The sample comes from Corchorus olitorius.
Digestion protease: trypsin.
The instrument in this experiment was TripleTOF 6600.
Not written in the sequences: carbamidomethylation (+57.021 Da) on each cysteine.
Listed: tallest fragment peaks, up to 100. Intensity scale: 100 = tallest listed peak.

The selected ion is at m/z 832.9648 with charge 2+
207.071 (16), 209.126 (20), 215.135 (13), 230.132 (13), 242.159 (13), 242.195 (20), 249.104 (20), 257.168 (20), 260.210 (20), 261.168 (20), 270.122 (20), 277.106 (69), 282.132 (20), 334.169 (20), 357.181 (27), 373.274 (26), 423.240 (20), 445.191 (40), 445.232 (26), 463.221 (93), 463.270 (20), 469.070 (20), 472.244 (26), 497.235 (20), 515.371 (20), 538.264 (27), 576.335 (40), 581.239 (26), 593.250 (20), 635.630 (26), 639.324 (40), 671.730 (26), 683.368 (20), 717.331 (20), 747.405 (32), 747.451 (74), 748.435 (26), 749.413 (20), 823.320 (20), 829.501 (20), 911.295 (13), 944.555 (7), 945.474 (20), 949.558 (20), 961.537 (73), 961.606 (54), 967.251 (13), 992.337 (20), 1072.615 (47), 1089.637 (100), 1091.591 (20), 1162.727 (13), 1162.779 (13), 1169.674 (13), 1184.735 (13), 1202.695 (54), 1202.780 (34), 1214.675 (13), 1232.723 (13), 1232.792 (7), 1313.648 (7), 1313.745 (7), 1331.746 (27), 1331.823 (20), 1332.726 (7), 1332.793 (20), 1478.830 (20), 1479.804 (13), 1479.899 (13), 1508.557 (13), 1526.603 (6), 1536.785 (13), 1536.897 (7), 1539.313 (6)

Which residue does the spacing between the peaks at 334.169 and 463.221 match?
The match is glutamate (E): gap 129.052, residue mass 129.043.

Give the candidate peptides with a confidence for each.
SVFEIQTLTSWLLK
Est. probability: 99%

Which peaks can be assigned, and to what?
373.274 [y3 +LLK], 747.451 [y6 +TSW], 961.537 [y8 +TL], 1089.637 [y9 +Q], 1202.695 [y10 +I], 1331.746 [y11 +E], 1478.830 [y12 +F], 334.169 [b3 +SVF], 463.221 [b4 +E], 944.555 [y8-NH3], 1072.615 [y9-NH3], 1184.735 [y10-H2O], 1313.745 [y11-H2O], 445.191 [b4-H2O], 472.244 [int EIQT]